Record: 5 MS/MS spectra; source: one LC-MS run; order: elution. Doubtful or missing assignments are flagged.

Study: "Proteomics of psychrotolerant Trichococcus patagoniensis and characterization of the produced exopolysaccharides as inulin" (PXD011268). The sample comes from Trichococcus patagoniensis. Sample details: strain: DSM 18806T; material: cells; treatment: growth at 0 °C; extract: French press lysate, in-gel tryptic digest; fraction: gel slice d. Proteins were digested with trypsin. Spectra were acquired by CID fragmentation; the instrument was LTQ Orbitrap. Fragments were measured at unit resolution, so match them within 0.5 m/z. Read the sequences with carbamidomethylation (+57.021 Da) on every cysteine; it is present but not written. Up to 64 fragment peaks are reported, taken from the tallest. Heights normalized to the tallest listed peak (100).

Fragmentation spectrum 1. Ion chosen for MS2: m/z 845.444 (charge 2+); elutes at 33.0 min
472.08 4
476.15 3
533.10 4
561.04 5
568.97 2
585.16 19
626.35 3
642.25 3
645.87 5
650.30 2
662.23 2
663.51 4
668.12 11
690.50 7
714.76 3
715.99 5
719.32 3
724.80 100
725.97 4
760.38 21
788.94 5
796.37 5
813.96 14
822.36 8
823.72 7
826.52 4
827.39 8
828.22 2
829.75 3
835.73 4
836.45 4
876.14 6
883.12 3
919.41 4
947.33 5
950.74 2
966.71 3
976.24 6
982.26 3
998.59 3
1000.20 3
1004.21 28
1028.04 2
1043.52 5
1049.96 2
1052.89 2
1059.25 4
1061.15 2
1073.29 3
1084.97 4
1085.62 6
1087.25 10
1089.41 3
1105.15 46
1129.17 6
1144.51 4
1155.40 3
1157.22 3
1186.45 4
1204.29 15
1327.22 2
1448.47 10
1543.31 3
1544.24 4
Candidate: IGAPFVTGASVEGT[Formyl]VEK, tentative; alternatively IGAPFVTGAS[Formyl]VEGTVEK, speculative
The site of the modification is ambiguous.
Labelled peaks for the first candidate:
472.08 4 ?
476.15 3 ?
533.10 4 ?
561.04 5 y5
568.97 2 ?
585.16 19 b6
626.35 3 ?
642.25 3 ?
645.87 5 ?
650.30 2 ?
662.23 2 ?
663.51 4 ?
668.12 11 b7-H2O
690.50 7 ?
714.76 3 ?
715.99 5 ?
719.32 3 ?
724.80 100 y14++
725.97 4 ?
760.38 21 y15++
788.94 5 ?
796.37 5 ?
813.96 14 b9
822.36 8 ?
823.72 7 ?
826.52 4 ?
827.39 8 ?
828.22 2 ?
829.75 3 ?
835.73 4 ?
836.45 4 ?
876.14 6 y8
883.12 3 b10-H2O
919.41 4 ?
947.33 5 y9
950.74 2 ?
966.71 3 ?
976.24 6 ?
982.26 3 b11-H2O
998.59 3 ?
1000.20 3 b11
1004.21 28 y10
1028.04 2 ?
1043.52 5 ?
1049.96 2 ?
1052.89 2 ?
1059.25 4 ?
1061.15 2 ?
1073.29 3 ?
1084.97 4 ?
1085.62 6 ?
1087.25 10 y11-H2O
1089.41 3 ?
1105.15 46 y11
1129.17 6 ?
1144.51 4 ?
1155.40 3 ?
1157.22 3 ?
1186.45 4 ?
1204.29 15 y12
1327.22 2 ?
1448.47 10 y14
1543.31 3 ?
1544.24 4 ?

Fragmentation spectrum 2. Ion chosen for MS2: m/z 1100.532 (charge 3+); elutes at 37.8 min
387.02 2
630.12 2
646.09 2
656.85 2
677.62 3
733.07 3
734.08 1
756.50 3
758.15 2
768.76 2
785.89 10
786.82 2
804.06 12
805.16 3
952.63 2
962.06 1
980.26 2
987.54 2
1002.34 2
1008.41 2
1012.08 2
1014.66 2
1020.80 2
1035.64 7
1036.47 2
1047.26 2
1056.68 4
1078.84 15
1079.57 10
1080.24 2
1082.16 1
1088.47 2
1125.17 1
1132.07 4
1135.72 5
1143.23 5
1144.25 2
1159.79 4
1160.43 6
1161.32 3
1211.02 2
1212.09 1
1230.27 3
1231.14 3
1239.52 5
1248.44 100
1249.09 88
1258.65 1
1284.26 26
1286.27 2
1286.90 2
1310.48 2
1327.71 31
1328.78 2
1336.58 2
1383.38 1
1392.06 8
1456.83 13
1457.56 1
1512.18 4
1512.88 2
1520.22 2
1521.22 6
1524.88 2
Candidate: CVQEESAPEISGNQVDLLAVPLDKQDN[Deamidated]DSK, speculative; alternatively CVQEESAPEISGN[Deamidated]QVDLLAVPLDKQDNDSK, speculative; alternatively CVQEESAPEISGNQ[Deamidated]VDLLAVPLDKQDNDSK, speculative; alternatively CVQEESAPEISGNQVDLLAVPLDKQ[Deamidated]DNDSK, speculative
The site of the modification is ambiguous.
Labelled peaks for the first candidate:
387.02 2 ?
630.12 2 y11++
646.09 2 ?
656.85 2 ?
677.62 3 ?
733.07 3 b6
734.08 1 b6 iso1
756.50 3 ?
758.15 2 ?
768.76 2 ?
785.89 10 b7-H2O
786.82 2 b7-H2O iso1
804.06 12 b7
805.16 3 b7 iso1
952.63 2 ?
962.06 1 ?
980.26 2 ?
987.54 2 ?
1002.34 2 ?
1008.41 2 ?
1012.08 2 ?
1014.66 2 ?
1020.80 2 ?
1035.64 7 y19++
1036.47 2 ?
1047.26 2 ?
1056.68 4 ?
1078.84 15 y20++
1079.57 10 ?
1080.24 2 ?
1082.16 1 ?
1088.47 2 ?
1125.17 1 ?
1132.07 4 ?
1135.72 5 y21++
1143.23 5 b10
1144.25 2 b10 iso1
1159.79 4 ?
1160.43 6 y10
1161.32 3 y10 iso1
1211.02 2 ?
1212.09 1 ?
1230.27 3 b11
1231.14 3 ?
1239.52 5 y23-H2O++
1248.44 100 y23++
1249.09 88 ?
1258.65 1 ?
1284.26 26 y24++
1286.27 2 ?
1286.90 2 ?
1310.48 2 ?
1327.71 31 y25++
1328.78 2 ?
1336.58 2 ?
1383.38 1 ?
1392.06 8 y26++
1456.83 13 y27++
1457.56 1 ?
1512.18 4 ?
1512.88 2 ?
1520.22 2 ?
1521.22 6 ?
1524.88 2 ?

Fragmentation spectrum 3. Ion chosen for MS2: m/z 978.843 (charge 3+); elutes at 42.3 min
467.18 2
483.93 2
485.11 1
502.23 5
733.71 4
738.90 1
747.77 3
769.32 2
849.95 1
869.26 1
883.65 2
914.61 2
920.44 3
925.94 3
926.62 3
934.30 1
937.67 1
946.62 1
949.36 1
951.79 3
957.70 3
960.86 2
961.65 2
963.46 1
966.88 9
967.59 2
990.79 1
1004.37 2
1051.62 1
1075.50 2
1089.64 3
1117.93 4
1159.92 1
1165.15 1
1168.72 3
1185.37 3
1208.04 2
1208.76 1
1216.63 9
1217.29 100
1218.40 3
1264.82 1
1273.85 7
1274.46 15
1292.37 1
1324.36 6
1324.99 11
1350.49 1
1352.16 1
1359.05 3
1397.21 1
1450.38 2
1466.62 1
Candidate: ASQTNPT[Formyl]GGILEEAAPIHVSNIM[Oxidation]LIDAK, speculative; alternatively ASQTNPTGGILEEAAPIHVS[Formyl]NIM[Oxidation]LIDAK, speculative
The site of the modification is ambiguous.
Labelled peaks for the first candidate:
467.18 2 ?
483.93 2 ?
485.11 1 ?
502.23 5 b5
733.71 4 ?
738.90 1 ?
747.77 3 ?
769.32 2 y14++
849.95 1 ?
869.26 1 ?
883.65 2 ?
914.61 2 ?
920.44 3 ?
925.94 3 ?
926.62 3 ?
934.30 1 ?
937.67 1 ?
946.62 1 ?
949.36 1 ?
951.79 3 ?
957.70 3 ?
960.86 2 ?
961.65 2 ?
963.46 1 ?
966.88 9 ?
967.59 2 ?
990.79 1 ?
1004.37 2 ?
1051.62 1 ?
1075.50 2 ?
1089.64 3 ?
1117.93 4 ?
1159.92 1 ?
1165.15 1 ?
1168.72 3 y22++
1185.37 3 ?
1208.04 2 y23-H2O++
1208.76 1 ?
1216.63 9 ?
1217.29 100 y23++
1218.40 3 ?
1264.82 1 ?
1273.85 7 ?
1274.46 15 y24++
1292.37 1 ?
1324.36 6 ?
1324.99 11 y25++
1350.49 1 ?
1352.16 1 ?
1359.05 3 b26++
1397.21 1 ?
1450.38 2 ?
1466.62 1 ?

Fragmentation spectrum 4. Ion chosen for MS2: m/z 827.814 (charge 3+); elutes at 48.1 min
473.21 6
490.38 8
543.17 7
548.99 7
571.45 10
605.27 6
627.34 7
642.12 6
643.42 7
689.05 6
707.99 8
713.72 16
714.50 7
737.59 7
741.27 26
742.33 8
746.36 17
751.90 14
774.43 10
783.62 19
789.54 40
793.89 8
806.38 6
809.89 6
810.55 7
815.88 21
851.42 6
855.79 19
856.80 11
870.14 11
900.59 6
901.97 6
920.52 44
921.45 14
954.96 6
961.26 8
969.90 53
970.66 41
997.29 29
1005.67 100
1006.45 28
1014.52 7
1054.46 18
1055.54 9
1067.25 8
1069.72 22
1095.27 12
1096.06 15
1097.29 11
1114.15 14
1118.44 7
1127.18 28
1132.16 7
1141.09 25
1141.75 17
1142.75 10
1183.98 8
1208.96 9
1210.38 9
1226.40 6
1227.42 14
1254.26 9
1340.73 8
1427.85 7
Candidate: N[Deamidated]LDKAVEELTLISGQKPVITLAK, good
Labelled peaks:
473.21 6 ?
490.38 8 ?
543.17 7 b5
548.99 7 ?
571.45 10 y11++
605.27 6 b11-H2O++
627.34 7 ?
642.12 6 b6
643.42 7 ?
689.05 6 ?
707.99 8 ?
713.72 16 ?
714.50 7 ?
737.59 7 ?
741.27 26 y7
742.33 8 y7 iso1
746.36 17 ?
751.90 14 y21+++
774.43 10 ?
783.62 19 ?
789.54 40 y22+++
793.89 8 ?
806.38 6 ?
809.89 6 ?
810.55 7 ?
815.88 21 ?
851.42 6 y8-H2O
855.79 19 y16++
856.80 11 ?
870.14 11 ?
900.59 6 ?
901.97 6 ?
920.52 44 y17++
921.45 14 ?
954.96 6 ?
961.26 8 ?
969.90 53 y18++
970.66 41 ?
997.29 29 y9
1005.67 100 y19++
1006.45 28 ?
1014.52 7 ?
1054.46 18 y10
1055.54 9 y10 iso1
1067.25 8 ?
1069.72 22 y20++
1095.27 12 ?
1096.06 15 ?
1097.29 11 ?
1114.15 14 ?
1118.44 7 ?
1127.18 28 y21++
1132.16 7 ?
1141.09 25 ?
1141.75 17 ?
1142.75 10 ?
1183.98 8 y22++
1208.96 9 ?
1210.38 9 ?
1226.40 6 ?
1227.42 14 b11
1254.26 9 ?
1340.73 8 b12
1427.85 7 ?

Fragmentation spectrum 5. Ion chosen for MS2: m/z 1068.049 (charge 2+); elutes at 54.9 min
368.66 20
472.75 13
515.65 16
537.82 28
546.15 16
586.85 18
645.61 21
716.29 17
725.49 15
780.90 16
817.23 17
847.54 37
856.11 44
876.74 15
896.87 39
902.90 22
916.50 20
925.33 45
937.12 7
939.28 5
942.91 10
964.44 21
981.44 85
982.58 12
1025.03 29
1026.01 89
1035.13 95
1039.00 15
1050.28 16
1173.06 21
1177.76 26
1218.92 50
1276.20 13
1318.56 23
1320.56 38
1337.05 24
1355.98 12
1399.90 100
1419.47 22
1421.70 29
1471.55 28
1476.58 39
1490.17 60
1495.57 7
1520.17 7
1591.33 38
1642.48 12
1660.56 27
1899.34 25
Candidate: MLADLAVT[Formyl]DAAAFTAVAEQAK, fair
Labelled peaks:
368.66 20 ?
472.75 13 ?
515.65 16 ?
537.82 28 ?
546.15 16 y5
586.85 18 ?
645.61 21 ?
716.29 17 y7
725.49 15 ?
780.90 16 ?
817.23 17 y8
847.54 37 ?
856.11 44 ?
876.74 15 ?
896.87 39 ?
902.90 22 ?
916.50 20 ?
925.33 45 ?
937.12 7 y19-H2O++
939.28 5 ?
942.91 10 ?
964.44 21 y9
981.44 85 ?
982.58 12 ?
1025.03 29 ?
1026.01 89 ?
1035.13 95 y10
1039.00 15 ?
1050.28 16 ?
1173.06 21 ?
1177.76 26 y12
1218.92 50 ?
1276.20 13 ?
1318.56 23 b13
1320.56 38 ?
1337.05 24 ?
1355.98 12 ?
1399.90 100 ?
1419.47 22 b14
1421.70 29 y14
1471.55 28 ?
1476.58 39 ?
1490.17 60 ?
1495.57 7 ?
1520.17 7 ?
1591.33 38 y16
1642.48 12 ?
1660.56 27 b17
1899.34 25 ?